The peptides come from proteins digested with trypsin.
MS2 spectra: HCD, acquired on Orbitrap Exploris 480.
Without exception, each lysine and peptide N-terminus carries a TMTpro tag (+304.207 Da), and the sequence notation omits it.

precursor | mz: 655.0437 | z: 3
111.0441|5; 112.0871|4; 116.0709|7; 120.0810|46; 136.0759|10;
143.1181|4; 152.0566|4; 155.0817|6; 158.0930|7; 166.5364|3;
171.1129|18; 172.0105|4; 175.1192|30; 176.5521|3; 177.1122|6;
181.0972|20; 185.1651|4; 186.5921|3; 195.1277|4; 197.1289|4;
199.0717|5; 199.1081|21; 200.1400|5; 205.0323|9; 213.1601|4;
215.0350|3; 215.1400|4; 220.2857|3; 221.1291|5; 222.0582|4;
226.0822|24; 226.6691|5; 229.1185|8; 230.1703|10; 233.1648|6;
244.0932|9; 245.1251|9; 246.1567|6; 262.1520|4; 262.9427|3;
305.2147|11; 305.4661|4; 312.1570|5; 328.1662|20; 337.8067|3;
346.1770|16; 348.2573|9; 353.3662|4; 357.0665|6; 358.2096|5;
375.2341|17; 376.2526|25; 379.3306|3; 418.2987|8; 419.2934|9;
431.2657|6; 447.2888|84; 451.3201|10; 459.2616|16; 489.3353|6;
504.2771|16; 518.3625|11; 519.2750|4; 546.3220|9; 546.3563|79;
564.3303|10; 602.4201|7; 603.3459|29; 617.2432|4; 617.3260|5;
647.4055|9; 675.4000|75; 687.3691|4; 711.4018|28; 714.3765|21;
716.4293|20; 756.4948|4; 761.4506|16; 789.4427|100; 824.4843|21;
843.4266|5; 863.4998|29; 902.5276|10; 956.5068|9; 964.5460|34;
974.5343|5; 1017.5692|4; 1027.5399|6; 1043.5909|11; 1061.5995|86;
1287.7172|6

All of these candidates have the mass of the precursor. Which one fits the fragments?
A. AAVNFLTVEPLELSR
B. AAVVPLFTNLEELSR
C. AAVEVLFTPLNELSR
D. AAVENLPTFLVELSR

Final answer: D, AAVENLPTFLVELSR.

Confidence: 99%
Assigned peaks: [(789.4427, "b5"), (1061.5995, "y9"), (447.2888, "b2"), (546.3563, "b3"), (675.4000, "b4"), (120.0810, "immonium F"), (964.5460, "y8"), (175.1192, "y1"), (863.4998, "y7"), (603.3459, "y5"), (376.2526, "b1"), (226.0822, "internal EN-H2O"), (199.1081, "internal PT"), (716.4293, "y6"), (181.0972, "internal PT-H2O"), (328.1662, "internal PTF-H2O"), (171.1129, "internal AV"), (375.2341, "y3"), (761.4506, "a5"), (346.1770, "internal PTF"), (504.2771, "y4"), (459.2616, "internal LPTF"), (1043.5909, "y9-H2O"), (518.3625, "a3"), (305.2147, "whole tag"), (902.5276, "b6"), (647.4055, "a4"), (348.2573, "a1"), (244.0932, "internal EN"), (245.1251, "y2-NH3"), (419.2934, "a2"), (229.1185, "internal VE"), (158.0930, "y1-NH3"), (358.2096, "y3-NH3"), (143.1181, "internal AV-CO"), (112.0871, "immonium R-NH3"), (687.3691, "internal PTFLVE"), (262.1520, "y2"), (213.1601, "internal LV"), (185.1651, "internal LV-CO")]